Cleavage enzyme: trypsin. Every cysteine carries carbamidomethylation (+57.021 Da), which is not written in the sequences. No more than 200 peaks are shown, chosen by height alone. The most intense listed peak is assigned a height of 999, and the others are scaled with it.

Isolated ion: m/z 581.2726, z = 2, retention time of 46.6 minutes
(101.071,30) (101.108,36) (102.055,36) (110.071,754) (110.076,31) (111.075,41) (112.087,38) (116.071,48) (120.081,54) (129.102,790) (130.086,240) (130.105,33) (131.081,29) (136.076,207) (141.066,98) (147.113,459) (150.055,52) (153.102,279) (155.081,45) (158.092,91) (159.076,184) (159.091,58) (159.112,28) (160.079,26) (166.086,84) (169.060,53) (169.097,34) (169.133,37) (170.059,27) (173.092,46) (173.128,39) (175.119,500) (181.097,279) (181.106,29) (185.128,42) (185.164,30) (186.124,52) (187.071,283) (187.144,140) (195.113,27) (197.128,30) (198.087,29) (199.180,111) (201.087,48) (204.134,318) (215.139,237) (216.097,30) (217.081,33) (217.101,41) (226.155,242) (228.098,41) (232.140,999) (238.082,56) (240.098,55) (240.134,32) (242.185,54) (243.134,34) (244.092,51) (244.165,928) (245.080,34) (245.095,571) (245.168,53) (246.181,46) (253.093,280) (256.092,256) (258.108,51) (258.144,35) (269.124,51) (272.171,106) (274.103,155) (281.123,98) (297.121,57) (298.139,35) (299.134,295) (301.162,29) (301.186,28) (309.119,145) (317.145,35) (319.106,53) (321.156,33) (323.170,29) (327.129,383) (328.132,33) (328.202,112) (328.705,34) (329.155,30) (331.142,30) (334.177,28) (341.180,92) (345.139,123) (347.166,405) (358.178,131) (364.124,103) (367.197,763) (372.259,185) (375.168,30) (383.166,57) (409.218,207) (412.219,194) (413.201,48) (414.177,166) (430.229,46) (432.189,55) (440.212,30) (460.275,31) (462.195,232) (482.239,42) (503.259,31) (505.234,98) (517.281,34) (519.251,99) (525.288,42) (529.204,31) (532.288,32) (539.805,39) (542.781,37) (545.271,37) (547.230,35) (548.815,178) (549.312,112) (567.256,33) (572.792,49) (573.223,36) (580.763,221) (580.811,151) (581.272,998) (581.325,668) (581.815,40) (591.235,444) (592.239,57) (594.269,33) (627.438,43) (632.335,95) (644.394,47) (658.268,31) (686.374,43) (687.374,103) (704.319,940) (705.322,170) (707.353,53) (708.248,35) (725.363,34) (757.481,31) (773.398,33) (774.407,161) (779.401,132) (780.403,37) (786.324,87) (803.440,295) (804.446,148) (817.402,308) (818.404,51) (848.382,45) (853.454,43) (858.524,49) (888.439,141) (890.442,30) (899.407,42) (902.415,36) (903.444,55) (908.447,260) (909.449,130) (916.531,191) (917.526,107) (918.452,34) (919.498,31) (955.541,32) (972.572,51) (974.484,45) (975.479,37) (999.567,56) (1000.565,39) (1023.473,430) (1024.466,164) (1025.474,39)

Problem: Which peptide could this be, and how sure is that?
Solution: EGSAIIEDN[Deamidated]GR
Confidence in the match: 0.99

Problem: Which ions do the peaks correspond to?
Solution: 232.140 = y2; 581.272 = p 2+; 704.319 = y6; 175.119 = y1; 591.235 = y5; 347.166 = y3; 327.129 = b4-H2O; 817.402 = y7; 187.071 = b2; 256.092 = b3-H2O; 462.195 = y4; 159.076 = a2; 705.322 = y6 isotope; 274.103 = b3; 888.439 = y8; 345.139 = b4; 158.092 = y1-NH3; 592.239 = y5 isotope; 169.060 = b2-H2O; 818.404 = y7 isotope; 112.087 = immonium R-NH3; 102.055 = a1; 573.223 = y5-H2O; 317.145 = a4; 328.132 = b4-H2O isotope; 329.155 = y3-H2O; 440.212 = b5-H2O; 216.097 = internal GSA; 198.087 = internal GSA-H2O; 160.079 = a2 isotope

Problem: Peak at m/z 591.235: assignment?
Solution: m/z 591.235 is identified as y5, representing the last 5 residues (EDNGR), charge 1+.

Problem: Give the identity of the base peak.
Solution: Ion y2 is the peak at m/z 232.140: the last 2 residues (GR), charge 1+.

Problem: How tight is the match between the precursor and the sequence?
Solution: Calculated m/z 581.2727 implies an error of -0.3 ppm.